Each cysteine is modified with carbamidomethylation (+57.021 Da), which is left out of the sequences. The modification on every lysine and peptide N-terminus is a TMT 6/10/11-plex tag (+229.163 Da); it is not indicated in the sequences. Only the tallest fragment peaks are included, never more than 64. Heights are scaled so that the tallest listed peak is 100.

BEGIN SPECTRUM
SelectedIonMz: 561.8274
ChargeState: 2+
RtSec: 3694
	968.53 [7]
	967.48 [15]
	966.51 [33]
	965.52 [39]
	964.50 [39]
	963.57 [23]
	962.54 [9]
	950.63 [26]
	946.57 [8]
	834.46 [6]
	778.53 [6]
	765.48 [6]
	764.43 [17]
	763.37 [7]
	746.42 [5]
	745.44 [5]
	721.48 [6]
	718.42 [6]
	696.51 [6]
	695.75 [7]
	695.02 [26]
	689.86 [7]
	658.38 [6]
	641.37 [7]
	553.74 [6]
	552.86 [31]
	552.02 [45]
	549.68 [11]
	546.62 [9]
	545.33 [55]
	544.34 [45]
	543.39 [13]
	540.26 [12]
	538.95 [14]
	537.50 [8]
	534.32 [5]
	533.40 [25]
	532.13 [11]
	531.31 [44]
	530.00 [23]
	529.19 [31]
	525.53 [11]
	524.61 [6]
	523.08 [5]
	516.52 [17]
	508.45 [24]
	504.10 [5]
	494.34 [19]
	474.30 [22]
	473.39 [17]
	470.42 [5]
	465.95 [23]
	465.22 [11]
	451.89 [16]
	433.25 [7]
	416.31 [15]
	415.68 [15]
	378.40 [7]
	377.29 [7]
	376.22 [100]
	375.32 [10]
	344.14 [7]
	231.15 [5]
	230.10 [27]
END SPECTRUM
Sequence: TAAAYALGR (0.90)
PTMs: only the fixed ones
Chemical formula: C47[13C]4H84N13[15N]O14
Mass error: +0.6 ppm
Explained intensity: 8%
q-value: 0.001
Protein: Armadillo:PBS lyase HEAT-like repeat (Synpcc7942_1752, Q31MD7)
Protein's organism: Synechococcus elongatus
Measured neutral mass: 1121.640 Da
Matched peaks: y4 = 416.31, y7 = 721.48, b3 = 473.39, b4 = 544.34, b6 = 778.53

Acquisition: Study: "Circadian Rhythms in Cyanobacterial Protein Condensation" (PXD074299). Origin (species): Synechococcus elongatus PCC 7942 = FACHB-805. Conditions of this sample: strain: PCC 7942; time: dusk; extract: insoluble pellet fraction. Protease: trypsin. Instrument and fragmentation method: Orbitrap Fusion Lumos, CID. Expect fragment mass errors of up to 0.5 m/z.